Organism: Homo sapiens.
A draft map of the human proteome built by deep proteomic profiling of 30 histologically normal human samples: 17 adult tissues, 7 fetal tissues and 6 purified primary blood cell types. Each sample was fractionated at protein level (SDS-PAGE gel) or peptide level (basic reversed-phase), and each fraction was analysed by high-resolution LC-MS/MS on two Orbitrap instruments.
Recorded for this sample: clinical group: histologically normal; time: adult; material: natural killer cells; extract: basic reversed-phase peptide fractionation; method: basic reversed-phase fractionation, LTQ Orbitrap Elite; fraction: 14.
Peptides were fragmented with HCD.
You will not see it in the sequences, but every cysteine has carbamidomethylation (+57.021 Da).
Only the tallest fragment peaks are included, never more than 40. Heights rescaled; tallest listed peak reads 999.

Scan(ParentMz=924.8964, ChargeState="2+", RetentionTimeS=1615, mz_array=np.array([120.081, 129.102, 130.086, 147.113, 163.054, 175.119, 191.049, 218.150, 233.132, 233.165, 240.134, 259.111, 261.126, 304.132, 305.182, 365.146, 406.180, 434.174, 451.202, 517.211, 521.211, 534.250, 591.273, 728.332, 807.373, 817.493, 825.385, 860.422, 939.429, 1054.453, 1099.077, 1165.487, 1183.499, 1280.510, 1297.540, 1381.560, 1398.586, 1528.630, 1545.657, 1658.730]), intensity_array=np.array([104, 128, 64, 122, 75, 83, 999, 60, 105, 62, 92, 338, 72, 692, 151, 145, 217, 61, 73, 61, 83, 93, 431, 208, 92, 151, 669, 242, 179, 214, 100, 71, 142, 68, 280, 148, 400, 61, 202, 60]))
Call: [+43.0058]-M[+15.9949]LFTNEDNPHGNDSAK
Match confidence: 99%
Formula: C75H113N23O30S
Calculated monoisotopic mass: 1847.7744 Da
Protein match: X-ray repair cross-complementing protein 6 (XRCC6, P12956)
Position in protein: 167-182
Taxon: Homo sapiens
Observed mass: 1847.778 Da
Interpreted peaks: b1 at 191.049; b2 at 304.132; y8 at 825.385; y6 at 591.273; y13 at 1398.586; y12 at 1297.540; y10 at 1054.453; y7 at 728.332; y14 at 1545.657; y9 at 939.429; y3 at 305.182; y13-NH3 at 1381.560; y11 at 1183.499; y1-H2O at 129.102; y1 at 147.113; immonium F at 120.081; y5 at 534.250; y8-H2O at 807.373; b2-CH4SO at 240.134; internal-PHGND at 521.211; a1 at 163.054; b3 at 451.202; y11-H2O at 1165.487; y12-NH3 at 1280.510; y1-NH3 at 130.086; y14-NH3 at 1528.630; y2 at 218.150; y15 at 1658.730